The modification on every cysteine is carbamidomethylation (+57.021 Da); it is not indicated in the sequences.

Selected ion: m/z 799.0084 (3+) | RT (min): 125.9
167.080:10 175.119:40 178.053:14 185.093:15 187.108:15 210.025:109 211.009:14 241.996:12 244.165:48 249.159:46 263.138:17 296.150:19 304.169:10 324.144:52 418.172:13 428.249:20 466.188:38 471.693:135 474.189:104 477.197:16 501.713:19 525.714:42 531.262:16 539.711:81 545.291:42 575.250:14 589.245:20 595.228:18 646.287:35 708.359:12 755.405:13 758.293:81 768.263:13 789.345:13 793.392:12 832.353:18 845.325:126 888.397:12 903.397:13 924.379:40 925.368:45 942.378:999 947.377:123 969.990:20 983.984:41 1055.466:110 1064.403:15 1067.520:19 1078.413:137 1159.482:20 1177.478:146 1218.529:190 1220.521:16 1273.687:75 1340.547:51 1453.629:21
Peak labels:
internal-PS-H2O: 167.080
y1+: 175.119
internal-PS: 185.093
internal-VY: 263.138
b3+: 418.172
y3+: 466.188
y7++: 471.693
b8++: 474.189
internal-PSYE: 477.197
b4+: 531.262
b9++: 539.711
b10++: 589.245
y4+: 595.228
b5+: 646.287
y5+: 758.293
internal-PSYEMC: 768.263
b7+: 832.353
y6+: 845.325
y7-H2O+: 924.379
y7+: 942.378
b8+: 947.377
y8+: 1055.466
b9+: 1078.413
b10-H2O+: 1159.482
b10+: 1177.478
y9+: 1218.529
b11+: 1340.547
b12+: 1453.629
Putative IDs:
- CEKIN[Deamidated]GEDMVYLPSYEMCR, 98%
Modified residues: deamidation on N5; Calculated mass: 2394.0000 Da; Precursor mass error: +1.4 ppm; Matched intensity: 77%; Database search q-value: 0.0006; Observed mass: 2394.003 Da

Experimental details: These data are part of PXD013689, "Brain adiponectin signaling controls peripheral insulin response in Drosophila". The material is from Drosophila melanogaster. Experimental condition: material: whole larvae lysate; extract: anti-Myc immunoprecipitation. Digestion of the proteins employed trypsin. Instrument used: Q Exactive.